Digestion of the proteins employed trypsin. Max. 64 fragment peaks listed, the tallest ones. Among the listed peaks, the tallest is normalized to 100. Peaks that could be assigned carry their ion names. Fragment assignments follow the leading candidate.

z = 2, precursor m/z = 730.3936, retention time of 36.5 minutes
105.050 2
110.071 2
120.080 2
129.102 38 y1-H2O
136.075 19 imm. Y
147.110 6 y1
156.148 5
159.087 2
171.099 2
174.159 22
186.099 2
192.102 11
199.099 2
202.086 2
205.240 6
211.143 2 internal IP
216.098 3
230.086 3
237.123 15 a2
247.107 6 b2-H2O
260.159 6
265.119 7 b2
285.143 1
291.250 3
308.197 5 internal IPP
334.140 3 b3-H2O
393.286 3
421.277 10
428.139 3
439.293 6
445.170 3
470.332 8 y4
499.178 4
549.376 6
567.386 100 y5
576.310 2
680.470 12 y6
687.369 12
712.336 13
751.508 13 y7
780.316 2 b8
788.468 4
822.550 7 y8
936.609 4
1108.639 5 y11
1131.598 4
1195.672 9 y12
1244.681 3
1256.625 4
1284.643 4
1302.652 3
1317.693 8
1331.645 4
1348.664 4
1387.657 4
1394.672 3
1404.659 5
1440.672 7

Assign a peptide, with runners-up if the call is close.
{"YTSGDNAAIPPLIK": "very strong"}

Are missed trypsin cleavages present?
No.

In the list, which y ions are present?
y1, y4, y5, y6, y7, y8, y11 and y12.